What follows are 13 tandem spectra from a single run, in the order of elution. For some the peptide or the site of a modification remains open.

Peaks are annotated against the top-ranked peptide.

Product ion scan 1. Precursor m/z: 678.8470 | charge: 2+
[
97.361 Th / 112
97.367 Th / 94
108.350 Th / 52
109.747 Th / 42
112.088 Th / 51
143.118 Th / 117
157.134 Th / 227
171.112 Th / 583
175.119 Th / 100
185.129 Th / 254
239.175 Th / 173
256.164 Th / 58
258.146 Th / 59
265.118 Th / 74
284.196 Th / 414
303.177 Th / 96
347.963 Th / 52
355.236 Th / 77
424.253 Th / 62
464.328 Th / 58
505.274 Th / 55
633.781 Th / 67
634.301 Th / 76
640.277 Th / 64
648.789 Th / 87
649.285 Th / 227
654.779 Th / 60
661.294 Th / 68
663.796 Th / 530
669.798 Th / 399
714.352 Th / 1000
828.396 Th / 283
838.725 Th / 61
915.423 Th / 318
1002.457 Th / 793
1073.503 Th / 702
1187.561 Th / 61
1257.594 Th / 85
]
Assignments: 175.12 = y(1) +R; 303.18 = y(3) +GA; 714.35 = y(7); 828.40 = y(8) +N; 915.42 = y(9) +S; 1002.46 = y(10) +S; 1073.50 = y(11) +A; 171.11 = b(2) +VA; 284.20 = b(3) +I; 355.24 = b(4) +A; 424.25 = b(5)-H2O; 143.12 = a(2); 157.13 = int(AI-CO); 185.13 = int(AI); 256.16 = int(AIA); 112.09 = Imm-R-NH3
Proposed sequence: VAIASSNPGQEGAR (very high, 99%)
PTMs: none
From protein: Uracil-xanthine permease (Pden_3917, A1B8Y9)
Peptide ends: one end was not made by the enzyme

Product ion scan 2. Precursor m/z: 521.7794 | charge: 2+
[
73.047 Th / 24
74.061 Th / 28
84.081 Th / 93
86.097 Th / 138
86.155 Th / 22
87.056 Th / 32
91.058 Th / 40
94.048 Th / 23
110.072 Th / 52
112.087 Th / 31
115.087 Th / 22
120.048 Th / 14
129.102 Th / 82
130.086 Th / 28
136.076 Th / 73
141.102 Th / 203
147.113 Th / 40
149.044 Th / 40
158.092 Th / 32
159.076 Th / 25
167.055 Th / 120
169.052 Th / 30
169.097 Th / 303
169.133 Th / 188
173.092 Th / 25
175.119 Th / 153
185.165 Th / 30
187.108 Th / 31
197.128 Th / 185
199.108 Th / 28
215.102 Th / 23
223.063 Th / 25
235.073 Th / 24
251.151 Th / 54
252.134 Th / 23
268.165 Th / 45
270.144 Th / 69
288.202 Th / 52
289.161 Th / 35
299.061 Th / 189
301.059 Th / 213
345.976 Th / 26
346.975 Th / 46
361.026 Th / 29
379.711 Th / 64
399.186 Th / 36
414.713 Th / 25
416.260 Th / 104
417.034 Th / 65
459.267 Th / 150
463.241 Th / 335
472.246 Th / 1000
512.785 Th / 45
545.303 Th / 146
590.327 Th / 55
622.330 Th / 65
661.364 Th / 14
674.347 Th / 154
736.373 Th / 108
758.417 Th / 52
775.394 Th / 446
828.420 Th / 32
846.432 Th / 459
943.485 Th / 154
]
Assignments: 175.12 = y(1) +R; 288.20 = y(2) +L; 416.26 = y(4) +GA; 545.30 = y(5) +E; 674.35 = y(6) +E; 775.39 = y(7) +T; 846.43 = y(8) +A; 943.49 = y(9) +P; 472.25 = y(9)++; 197.13 = b(2) +VP; 268.17 = b(3) +A; 158.09 = y(1)-NH3; 828.42 = y(8)-H2O; 414.71 = y(8)-H2O++; 463.24 = y(9)-H2O++; 169.13 = a(2); 141.10 = int(PA-CO); 169.10 = int(PA); 173.09 = int(AT); 252.13 = int(PAT-H2O); 270.14 = int(PAT); 399.19 = int(PATE); 74.06 = Imm-T; 86.10 = Imm-L/I; 112.09 = Imm-R-NH3
Proposed sequence: VPATEEGALR (very high, 99%)
PTMs: none
From protein: DUF2125 domain-containing protein (Pden_4521, A1BAP1)
Peptide ends: one end was not made by the enzyme

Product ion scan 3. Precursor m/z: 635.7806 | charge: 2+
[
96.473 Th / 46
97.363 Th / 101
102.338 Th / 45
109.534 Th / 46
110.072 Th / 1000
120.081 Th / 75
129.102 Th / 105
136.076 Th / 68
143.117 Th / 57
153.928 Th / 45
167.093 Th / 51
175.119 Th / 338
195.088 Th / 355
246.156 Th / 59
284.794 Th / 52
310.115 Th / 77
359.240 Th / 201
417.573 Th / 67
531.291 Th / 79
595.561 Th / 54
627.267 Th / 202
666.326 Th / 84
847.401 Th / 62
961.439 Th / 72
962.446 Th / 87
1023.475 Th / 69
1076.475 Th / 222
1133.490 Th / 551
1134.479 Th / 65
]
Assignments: 175.12 = y(1) +R; 246.16 = y(2) +A; 359.24 = y(3) +I; 531.29 = y(5) +GD; 847.40 = y(7) +NW(ox); 961.44 = y(8) +N; 1076.48 = y(9) +D; 1133.49 = y(10) +G; 195.09 = b(2) +HG; 310.12 = b(3) +D; 167.09 = a(2); 627.27 = parent-NH3++; 110.07 = Imm-H; 962.45 = y(8) isotope
Proposed sequence: HGDNNW(ox)GDIAR (moderate, 70%)

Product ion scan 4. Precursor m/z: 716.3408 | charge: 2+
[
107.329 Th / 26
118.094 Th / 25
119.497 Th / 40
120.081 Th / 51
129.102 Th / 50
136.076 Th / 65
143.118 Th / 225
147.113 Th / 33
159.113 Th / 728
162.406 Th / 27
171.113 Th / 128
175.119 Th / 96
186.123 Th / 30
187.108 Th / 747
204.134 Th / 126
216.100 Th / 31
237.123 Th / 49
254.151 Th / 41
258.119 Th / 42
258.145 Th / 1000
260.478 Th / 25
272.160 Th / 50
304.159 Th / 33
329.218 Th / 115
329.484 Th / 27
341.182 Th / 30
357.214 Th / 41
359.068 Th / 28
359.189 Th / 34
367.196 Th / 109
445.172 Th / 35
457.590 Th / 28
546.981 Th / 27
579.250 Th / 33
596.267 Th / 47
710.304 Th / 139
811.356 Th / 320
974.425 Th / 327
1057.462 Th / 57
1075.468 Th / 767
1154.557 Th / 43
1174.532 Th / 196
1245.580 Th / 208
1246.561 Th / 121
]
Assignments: 147.11 = y(1) +K; 204.13 = y(2) +G; 367.20 = y(3) +Y; 596.27 = y(5) +ND; 710.30 = y(6) +N; 811.36 = y(7) +T; 974.43 = y(8) +Y; 1075.47 = y(9) +T; 1174.53 = y(10) +V; 1245.58 = y(11) +A; 187.11 = b(2) +SV; 258.15 = b(3) +A; 357.21 = b(4) +V; 129.10 = y(1)-H2O; 186.12 = y(2)-H2O; 1057.46 = y(9)-H2O; 159.11 = a(2); 329.22 = a(4); 143.12 = int(VA-CO); 171.11 = int(VA); 254.15 = int(AVT-H2O); 272.16 = int(AVT); 136.08 = Imm-Y
Proposed sequence: SVAVTYTNNDYGK (very high, 99%)
PTMs: none
From protein: Amino acid/amide ABC transporter substrate-binding protein, HAAT family (Pden_3932, A1B904)
Peptide ends: one end was not made by the enzyme

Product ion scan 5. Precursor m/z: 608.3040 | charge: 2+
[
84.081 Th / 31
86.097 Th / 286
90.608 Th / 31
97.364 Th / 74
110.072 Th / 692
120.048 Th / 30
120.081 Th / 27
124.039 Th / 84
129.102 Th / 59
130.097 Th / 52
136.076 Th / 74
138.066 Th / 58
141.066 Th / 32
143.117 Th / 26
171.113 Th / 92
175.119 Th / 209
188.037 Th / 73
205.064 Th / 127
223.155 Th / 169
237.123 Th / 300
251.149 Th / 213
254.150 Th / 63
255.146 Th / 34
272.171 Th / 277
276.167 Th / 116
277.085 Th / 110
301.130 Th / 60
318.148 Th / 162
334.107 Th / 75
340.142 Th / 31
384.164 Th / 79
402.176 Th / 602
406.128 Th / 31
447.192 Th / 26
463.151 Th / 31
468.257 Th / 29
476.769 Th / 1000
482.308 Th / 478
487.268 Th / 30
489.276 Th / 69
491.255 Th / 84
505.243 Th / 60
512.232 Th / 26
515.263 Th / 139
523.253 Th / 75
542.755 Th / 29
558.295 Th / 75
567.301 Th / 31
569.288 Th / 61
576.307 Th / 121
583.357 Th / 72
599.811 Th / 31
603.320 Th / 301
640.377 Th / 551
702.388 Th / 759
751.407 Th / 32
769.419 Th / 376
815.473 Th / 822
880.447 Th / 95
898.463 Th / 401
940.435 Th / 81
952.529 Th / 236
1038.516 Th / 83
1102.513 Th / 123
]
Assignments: 175.12 = y(1) +R; 272.17 = y(2) +P; 482.31 = y(4) +PL; 583.36 = y(5) +T; 640.38 = y(6) +G; 769.42 = y(7) +E; 898.46 = y(8) +E; 523.25 = y(9)++ +M(ox); 1102.51 = y(10) +G; 171.11 = b(2) +LG; 318.15 = b(3) +M(ox); 447.19 = b(4) +E; 255.15 = y(2)-NH3; 751.41 = y(7)-H2O; 880.45 = y(8)-H2O; 491.26 = y(9)-CH4SO++; 1038.52 = y(10)-CH4SO; 542.76 = y(10)-H2O++; 254.15 = b(3)-CH4SO; 512.23 = b(5)-CH4SO; 143.12 = a(2); 576.31 = parent-CH4SO++; 334.11 = int(GM(ox)E); 406.13 = int(M(ox)EE); 463.15 = int(GM(ox)EE); 86.10 = Imm-L/I
Proposed sequence: LGM(ox)EEGTPLPR (very high, 99%)
PTMs: oxidation on M3
From protein: Phosphoribosylaminoimidazole-succinocarboxamide synthase (purC, A1B601)

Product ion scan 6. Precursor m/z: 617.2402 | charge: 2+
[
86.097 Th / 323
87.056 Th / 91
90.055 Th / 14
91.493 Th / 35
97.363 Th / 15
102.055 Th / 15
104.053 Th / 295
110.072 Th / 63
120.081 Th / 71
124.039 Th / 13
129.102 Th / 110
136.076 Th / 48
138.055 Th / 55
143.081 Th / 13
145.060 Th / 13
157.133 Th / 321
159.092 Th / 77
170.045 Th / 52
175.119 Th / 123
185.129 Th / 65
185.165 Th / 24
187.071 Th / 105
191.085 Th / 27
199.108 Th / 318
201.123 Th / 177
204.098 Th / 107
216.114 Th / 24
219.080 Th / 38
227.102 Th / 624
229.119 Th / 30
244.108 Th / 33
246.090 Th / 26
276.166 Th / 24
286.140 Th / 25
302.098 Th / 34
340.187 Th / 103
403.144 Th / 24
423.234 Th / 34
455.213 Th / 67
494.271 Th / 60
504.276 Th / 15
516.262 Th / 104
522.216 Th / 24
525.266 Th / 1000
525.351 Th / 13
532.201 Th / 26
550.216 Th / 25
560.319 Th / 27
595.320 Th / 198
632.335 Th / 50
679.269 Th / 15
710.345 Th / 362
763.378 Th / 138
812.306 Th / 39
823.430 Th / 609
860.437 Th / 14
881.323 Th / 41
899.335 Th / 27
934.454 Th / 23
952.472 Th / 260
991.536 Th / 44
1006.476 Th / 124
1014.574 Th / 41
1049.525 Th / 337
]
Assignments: 90.06 = y(1) +A; 204.10 = y(2) +N; 403.14 = b(4); 550.22 = b(5) +F; 812.31 = b(7) +FD; 899.34 = b(8) +S; 187.07 = y(2)-NH3; 532.20 = b(5)-H2O; 679.27 = b(6)-H2O; 881.32 = b(8)-H2O; 522.22 = a(5); 87.06 = Imm-N; 102.06 = Imm-E; 104.05 = Imm-M; 120.08 = Imm-F
Proposed sequence: TN(deam)GEFFDSMNA (high, 85%)
PTMs: deamidation on N2
From protein: Transcription termination factor Rho (rho, A1AXX5)

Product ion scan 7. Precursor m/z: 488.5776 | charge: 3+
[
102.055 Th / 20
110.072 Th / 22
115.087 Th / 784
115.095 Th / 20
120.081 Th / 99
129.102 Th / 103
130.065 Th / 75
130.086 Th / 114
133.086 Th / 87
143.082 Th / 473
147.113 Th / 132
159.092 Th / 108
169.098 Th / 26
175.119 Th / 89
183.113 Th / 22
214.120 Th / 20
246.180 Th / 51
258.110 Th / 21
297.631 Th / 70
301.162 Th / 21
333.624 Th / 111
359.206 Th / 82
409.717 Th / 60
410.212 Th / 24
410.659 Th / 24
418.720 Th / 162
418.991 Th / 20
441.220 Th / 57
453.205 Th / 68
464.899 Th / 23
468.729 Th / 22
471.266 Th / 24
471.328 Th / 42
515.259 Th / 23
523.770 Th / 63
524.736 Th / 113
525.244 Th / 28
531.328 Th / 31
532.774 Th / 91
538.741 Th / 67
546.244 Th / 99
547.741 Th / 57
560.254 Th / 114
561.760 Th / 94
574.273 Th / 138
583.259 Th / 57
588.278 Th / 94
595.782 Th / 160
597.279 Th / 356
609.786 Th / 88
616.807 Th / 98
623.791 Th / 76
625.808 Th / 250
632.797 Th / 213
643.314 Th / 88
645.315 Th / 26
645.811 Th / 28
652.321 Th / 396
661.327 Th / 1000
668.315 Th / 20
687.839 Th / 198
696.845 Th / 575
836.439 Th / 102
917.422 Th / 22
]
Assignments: none
Proposed sequence: not identified

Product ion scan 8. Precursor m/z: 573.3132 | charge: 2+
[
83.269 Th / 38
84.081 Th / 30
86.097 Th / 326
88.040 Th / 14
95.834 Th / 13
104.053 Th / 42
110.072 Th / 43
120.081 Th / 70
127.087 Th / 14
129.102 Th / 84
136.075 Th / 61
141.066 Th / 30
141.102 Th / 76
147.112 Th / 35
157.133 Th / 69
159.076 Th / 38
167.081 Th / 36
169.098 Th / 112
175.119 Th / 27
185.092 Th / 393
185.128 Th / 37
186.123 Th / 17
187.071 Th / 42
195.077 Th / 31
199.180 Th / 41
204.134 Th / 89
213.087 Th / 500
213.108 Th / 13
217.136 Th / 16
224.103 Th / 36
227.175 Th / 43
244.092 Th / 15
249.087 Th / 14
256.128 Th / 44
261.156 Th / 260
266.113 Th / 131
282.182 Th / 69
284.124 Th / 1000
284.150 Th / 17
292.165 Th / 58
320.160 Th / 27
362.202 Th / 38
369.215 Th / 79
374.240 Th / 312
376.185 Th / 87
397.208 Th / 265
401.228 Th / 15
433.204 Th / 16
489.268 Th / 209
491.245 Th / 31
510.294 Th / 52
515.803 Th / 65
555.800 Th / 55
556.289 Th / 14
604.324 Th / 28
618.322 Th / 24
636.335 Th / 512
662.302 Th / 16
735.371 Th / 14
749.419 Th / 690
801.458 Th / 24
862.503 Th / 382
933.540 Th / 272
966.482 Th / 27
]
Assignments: 147.11 = y(1) +K; 204.13 = y(2) +G; 261.16 = y(3) +G; 374.24 = y(4) +L; 489.27 = y(5) +D; 636.34 = y(6) +F; 749.42 = y(7) +I; 862.50 = y(8) +L; 933.54 = y(9) +A; 515.80 = y(10)++ +P; 213.09 = b(2) +DP; 284.12 = b(3) +A; 397.21 = b(4) +L; 510.29 = b(5) +I; 129.10 = y(1)-H2O; 186.12 = y(2)-H2O; 618.32 = y(6)-H2O; 195.08 = b(2)-H2O; 266.11 = b(3)-H2O; 88.04 = a(1); 185.09 = a(2); 256.13 = a(3); 369.22 = a(4); 141.10 = int(PA-CO); 157.13 = int(AL-CO); 169.10 = int(PA); 185.13 = int(AL); 199.18 = int(LI-CO); 227.18 = int(LI); 282.18 = int(PAL); 376.19 = int(IFD); 84.08 = Imm-K-NH3; 86.10 = Imm-L/I; 120.08 = Imm-F
Proposed sequence: DPALIFDLGGK (very high, 99%)
PTMs: none
From protein: Nucleoside-binding protein (Pden_0528, A1AZE6)
Peptide ends: one end was not made by the enzyme

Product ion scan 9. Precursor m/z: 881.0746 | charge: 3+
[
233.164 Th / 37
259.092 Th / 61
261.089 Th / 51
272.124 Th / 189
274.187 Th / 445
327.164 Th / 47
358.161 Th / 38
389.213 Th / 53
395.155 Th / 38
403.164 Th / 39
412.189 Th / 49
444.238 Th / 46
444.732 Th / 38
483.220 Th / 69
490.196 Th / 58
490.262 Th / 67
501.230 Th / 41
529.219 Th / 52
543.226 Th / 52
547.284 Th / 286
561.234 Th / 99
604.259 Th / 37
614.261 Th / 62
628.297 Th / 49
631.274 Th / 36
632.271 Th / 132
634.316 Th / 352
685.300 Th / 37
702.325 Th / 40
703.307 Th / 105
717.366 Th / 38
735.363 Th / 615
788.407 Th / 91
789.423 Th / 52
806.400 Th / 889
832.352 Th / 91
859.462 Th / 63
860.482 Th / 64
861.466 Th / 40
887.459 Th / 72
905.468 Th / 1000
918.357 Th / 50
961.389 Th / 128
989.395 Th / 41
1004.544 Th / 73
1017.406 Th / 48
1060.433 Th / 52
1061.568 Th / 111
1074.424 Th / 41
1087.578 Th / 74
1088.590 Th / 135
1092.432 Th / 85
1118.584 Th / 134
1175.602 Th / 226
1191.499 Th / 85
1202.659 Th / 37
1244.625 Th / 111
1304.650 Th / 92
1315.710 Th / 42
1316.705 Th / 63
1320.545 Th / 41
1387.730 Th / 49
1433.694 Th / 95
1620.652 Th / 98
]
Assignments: 274.19 = y(2) +VR; 389.21 = y(3) +D; 490.26 = y(4) +T; 547.28 = y(5) +G; 634.32 = y(6) +S; 735.36 = y(7) +T; 806.40 = y(8) +A; 905.47 = y(9) +V; 1004.54 = y(10) +V; 1061.57 = y(11) +G; 1118.58 = y(12) +G; 1175.60 = y(13) +G; 1304.65 = y(14) +E; 1433.69 = y(15) +E; 272.12 = b(3) +GVD; 403.16 = b(4) +M; 490.20 = b(5) +S; 561.23 = b(6) +A; 632.27 = b(7) +A; 703.31 = b(8) +A; 832.35 = b(9) +E; 961.39 = b(10) +E; 887.46 = y(9)-H2O; 444.24 = y(9)-H2O++; 543.23 = b(6)-H2O; 614.26 = b(7)-H2O; 685.30 = b(8)-H2O; 259.09 = int(EE); 358.16 = int(VEE)
Proposed sequence: GVDMSAAAEEM(ox)VEEGGGVVATSGTDVR as its M+1 isotope (high, 90%)
PTMs: oxidation on M11
From protein: Aconitate hydratase (Pden_4301, A1BA21)

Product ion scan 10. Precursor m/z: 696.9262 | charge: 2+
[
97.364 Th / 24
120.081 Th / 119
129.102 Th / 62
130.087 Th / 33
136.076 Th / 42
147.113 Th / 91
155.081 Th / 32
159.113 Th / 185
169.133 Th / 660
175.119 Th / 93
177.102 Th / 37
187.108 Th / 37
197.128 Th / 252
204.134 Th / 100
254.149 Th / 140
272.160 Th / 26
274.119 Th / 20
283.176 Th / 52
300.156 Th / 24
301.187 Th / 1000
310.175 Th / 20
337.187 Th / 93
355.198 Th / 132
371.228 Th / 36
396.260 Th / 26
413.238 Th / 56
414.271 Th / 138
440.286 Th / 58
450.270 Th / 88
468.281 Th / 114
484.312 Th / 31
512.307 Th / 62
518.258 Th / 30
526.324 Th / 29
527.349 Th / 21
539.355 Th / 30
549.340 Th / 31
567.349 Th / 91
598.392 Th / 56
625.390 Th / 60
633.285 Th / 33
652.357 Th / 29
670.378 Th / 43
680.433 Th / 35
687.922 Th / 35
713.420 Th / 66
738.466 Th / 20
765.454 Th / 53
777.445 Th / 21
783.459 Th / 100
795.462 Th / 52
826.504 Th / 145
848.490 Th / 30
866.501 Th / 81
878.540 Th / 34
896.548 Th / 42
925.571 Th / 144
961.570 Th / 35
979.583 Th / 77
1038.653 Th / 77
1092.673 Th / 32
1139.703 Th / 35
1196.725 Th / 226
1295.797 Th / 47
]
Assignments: 147.11 = y(1) +K; 204.13 = y(2) +G; 301.19 = y(3) +P; 414.27 = y(4) +L; 598.39 = y(6) +AL; 713.42 = y(7) +D; 826.50 = y(8) +L; 925.57 = y(9) +V; 1038.65 = y(10) +L; 1139.70 = y(11) +T; 1196.73 = y(12) +G; 1295.80 = y(13) +V; 197.13 = b(2) +PV; 254.15 = b(3) +G; 355.20 = b(4) +T; 468.28 = b(5) +L; 567.35 = b(6) +V; 680.43 = b(7) +L; 795.46 = b(8) +D; 866.50 = b(9) +A; 979.58 = b(10) +L; 1092.67 = b(11) +L; 129.10 = y(1)-H2O; 130.09 = y(1)-NH3; 187.11 = y(2)-NH3; 283.18 = y(3)-H2O; 396.26 = y(4)-H2O; 337.19 = b(4)-H2O; 450.27 = b(5)-H2O; 549.34 = b(6)-H2O; 777.45 = b(8)-H2O; 848.49 = b(9)-H2O; 961.57 = b(10)-H2O; 169.13 = a(2); 440.29 = a(5); 539.36 = a(6); 687.92 = parent-H2O++; 155.08 = int(PG); 272.16 = int(GTL); 300.16 = int(LDA); 371.23 = int(VGTL); 413.24 = int(LDAL)
Proposed sequence: PVGTLVLDALLPGK (very high, 99%)
PTMs: none
From protein: ferredoxin--NADP(+) reductase (Pden_0658, A1AZS6)

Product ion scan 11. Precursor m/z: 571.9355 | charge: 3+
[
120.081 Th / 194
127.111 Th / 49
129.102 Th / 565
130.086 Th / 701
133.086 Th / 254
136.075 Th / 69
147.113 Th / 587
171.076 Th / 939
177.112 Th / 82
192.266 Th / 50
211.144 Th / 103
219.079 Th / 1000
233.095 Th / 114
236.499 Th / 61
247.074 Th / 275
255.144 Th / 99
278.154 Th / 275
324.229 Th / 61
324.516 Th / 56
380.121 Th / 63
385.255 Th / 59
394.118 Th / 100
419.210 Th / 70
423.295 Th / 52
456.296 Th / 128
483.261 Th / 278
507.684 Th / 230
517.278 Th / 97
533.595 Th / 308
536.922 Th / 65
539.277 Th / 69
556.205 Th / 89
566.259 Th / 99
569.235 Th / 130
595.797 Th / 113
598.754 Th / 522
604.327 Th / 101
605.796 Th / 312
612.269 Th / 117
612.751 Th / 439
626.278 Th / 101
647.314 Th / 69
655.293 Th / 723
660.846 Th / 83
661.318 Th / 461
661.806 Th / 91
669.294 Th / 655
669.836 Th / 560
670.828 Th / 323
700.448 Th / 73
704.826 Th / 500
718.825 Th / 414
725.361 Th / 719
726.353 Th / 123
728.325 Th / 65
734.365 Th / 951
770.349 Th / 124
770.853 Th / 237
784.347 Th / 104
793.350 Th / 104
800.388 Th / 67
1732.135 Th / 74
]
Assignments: 147.11 = y(1) +K; 278.15 = y(2) +M; 700.45 = y(6); 604.33 = y(10)++; 669.84 = y(11)++ +M; 734.37 = y(12)++ +E; 533.60 = y(13)+++ +M; 247.07 = b(2) +DM; 129.10 = y(1)-H2O; 130.09 = y(1)-NH3; 539.28 = y(9)-NH3++; 660.85 = y(11)-H2O++; 725.36 = y(12)-H2O++; 219.08 = a(2); 566.26 = parent-NH3+++; 324.23 = int(PLI); 423.30 = int(PLIV)
Proposed sequence: DMEMLEINPLIVMK and a calcium ion in place of two protons (+37.947 Da), position not fixed by the fragments (low, 40%)

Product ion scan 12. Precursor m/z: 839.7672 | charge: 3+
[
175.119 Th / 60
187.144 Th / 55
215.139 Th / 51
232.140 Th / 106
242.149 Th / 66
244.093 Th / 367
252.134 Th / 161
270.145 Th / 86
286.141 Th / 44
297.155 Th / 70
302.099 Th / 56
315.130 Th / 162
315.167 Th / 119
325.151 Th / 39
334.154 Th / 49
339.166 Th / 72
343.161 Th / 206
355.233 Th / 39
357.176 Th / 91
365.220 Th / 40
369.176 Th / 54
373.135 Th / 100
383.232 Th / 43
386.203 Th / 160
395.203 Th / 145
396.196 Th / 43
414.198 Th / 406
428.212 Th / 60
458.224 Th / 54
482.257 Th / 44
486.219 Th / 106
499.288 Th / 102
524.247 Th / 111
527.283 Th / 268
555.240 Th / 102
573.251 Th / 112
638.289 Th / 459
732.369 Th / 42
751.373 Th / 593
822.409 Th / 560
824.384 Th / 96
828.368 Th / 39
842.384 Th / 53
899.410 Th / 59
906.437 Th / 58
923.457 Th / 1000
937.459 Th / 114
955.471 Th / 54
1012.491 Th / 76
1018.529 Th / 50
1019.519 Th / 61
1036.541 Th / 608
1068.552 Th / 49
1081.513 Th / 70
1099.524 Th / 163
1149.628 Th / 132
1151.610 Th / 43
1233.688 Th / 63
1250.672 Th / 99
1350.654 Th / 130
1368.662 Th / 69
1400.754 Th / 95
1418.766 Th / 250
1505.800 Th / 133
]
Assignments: 175.12 = y(1) +R; 232.14 = y(2) +G; 395.20 = y(3) +Y; 524.25 = y(4) +E; 638.29 = y(5) +N; 751.37 = y(6) +L; 822.41 = y(7) +A; 923.46 = y(8) +T; 1036.54 = y(9) +L; 1149.63 = y(10) +I; 1250.67 = y(11) +T; 1418.77 = y(13) +PA; 1505.80 = y(14) +S; 244.09 = b(3) +GDA; 343.16 = b(4) +V; 414.20 = b(5) +A; 527.28 = b(6) +I; 828.37 = b(9) +N(deam)GE; 899.41 = b(10) +A; 1012.49 = b(11) +L; 1099.52 = b(12) +S; 1368.66 = b(15) +PAT; 906.44 = y(8)-NH3; 1018.53 = y(9)-H2O; 1019.52 = y(9)-NH3; 1400.75 = y(13)-H2O; 325.15 = b(4)-H2O; 1081.51 = b(12)-H2O; 1350.65 = b(15)-H2O; 315.17 = a(4); 386.20 = a(5); 499.29 = a(6); 187.14 = int(TI-CO); 215.14 = int(TI); 242.15 = int(AVA); 252.13 = int(PAT-H2O); 270.15 = int(PAT); 286.14 = int(DAV); 302.10 = int(N(deam)GE); 339.17 = int(LNE-H2O); 355.23 = int(AVAI); 357.18 = int(LNE); 373.14 = int(N(deam)GEA); 383.23 = int(PATI); 428.21 = int(ALNE)
Proposed sequence: GDAVAIN(deam)GEALSPATILTALNEYGR (high, 95%)
PTMs: deamidation on N7
From protein: Argininosuccinate synthase (argG, A1AZB7)

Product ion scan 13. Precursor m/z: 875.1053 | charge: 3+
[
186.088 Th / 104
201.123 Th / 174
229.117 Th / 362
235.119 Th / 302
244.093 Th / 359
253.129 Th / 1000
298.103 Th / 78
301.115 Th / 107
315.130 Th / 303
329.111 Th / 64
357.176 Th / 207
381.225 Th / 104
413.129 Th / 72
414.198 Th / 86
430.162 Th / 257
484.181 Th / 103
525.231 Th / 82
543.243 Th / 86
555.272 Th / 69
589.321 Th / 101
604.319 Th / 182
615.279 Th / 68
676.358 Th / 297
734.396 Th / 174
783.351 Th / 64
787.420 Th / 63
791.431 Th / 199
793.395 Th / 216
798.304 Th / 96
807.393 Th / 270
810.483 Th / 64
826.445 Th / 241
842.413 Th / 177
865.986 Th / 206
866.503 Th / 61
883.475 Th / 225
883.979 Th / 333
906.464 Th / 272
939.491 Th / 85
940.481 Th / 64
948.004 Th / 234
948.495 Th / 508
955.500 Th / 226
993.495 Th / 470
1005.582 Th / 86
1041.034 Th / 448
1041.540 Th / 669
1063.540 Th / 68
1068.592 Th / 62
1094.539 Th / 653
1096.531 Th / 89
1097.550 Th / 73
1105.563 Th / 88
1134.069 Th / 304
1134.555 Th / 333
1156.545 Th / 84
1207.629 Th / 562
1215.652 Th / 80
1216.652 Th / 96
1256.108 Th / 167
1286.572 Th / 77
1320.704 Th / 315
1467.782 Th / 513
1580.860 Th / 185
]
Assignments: 253.13 = y(2) +PH; 381.23 = y(3) +K; 589.32 = y(5) +HA; 676.36 = y(6) +S; 807.39 = y(7) +M; 906.46 = y(8) +V; 993.50 = y(9) +S; 1094.54 = y(10) +T; 1207.63 = y(11) +L; 604.32 = y(11)++; 1320.70 = y(12) +I; 1467.78 = y(13) +F; 734.40 = y(13)++; 1580.86 = y(14) +L; 826.45 = y(15)++ +A; 883.48 = y(16)++ +N; 948.00 = y(17)++ +E; 1041.03 = y(18)++ +W; 1105.56 = y(19)++ +E; 1134.07 = y(20)++ +G; 229.12 = b(2) +ID; 357.18 = b(3) +Q; 414.20 = b(4) +G; 543.24 = b(5) +E; 1156.55 = b(10); 235.12 = y(2)-H2O; 939.49 = y(17)-NH3++; 525.23 = b(5)-H2O; 1286.57 = b(11)-NH3; 201.12 = a(2); 186.09 = int(QG); 244.09 = int(DQ); 301.12 = int(DQG); 315.13 = int(QGE); 883.98 = y(16)++ isotope; 1041.54 = y(18)++ isotope
Proposed sequence: IDQGEWENALFILTSVMSHAKPH (very high, 99%)
PTMs: none
From protein: 3-hydroxy-D-aspartate aldolase (bhcC, A1B8Z1)
Peptide ends: one end was not made by the enzyme

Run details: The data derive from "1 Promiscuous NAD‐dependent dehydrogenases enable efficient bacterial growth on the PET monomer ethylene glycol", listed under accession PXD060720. Derived from Paracoccus denitrificans SD1. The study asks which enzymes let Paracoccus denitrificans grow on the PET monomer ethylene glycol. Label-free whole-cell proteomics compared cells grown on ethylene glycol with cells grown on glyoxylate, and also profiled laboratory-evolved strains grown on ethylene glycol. The sample: material: cells. Proteolysis: trypsin. Instrument: Orbitrap Exploris 480; fragmentation: HCD.